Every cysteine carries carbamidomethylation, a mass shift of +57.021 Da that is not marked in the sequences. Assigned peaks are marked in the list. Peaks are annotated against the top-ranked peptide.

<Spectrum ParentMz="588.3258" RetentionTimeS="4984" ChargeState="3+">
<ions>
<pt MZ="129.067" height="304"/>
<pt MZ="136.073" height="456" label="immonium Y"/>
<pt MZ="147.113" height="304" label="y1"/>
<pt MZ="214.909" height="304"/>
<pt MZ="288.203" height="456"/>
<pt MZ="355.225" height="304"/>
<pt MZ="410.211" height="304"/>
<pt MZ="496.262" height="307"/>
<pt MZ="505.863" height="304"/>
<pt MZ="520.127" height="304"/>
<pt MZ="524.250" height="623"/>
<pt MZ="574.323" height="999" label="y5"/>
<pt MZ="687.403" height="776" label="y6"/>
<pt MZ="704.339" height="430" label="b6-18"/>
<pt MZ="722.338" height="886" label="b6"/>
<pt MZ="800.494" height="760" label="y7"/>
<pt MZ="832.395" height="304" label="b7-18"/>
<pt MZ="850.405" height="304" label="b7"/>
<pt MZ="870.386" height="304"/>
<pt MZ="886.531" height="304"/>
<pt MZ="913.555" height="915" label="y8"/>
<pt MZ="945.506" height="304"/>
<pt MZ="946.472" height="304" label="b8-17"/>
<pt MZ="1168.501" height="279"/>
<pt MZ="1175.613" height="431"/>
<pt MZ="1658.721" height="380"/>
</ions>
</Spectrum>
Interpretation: QPVSFYQLLLQEVAK - very likely
Chemical formula: C83H131N19O23
Backbone bonds with an ion: 6 of 14
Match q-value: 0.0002
Protein match: Fibronectin type III domain-containing protein 8 (FNDC8, H2QCP2)
Residues whose order the peaks leave open: Q1-Y6, Q11-A14

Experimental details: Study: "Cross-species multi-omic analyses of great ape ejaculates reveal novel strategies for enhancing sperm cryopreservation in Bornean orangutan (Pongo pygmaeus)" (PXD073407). Species in the dataset: Pan troglodytes and Pongo pygmaeus. The proteins had been digested by trypsin. Data were collected on Orbitrap Fusion.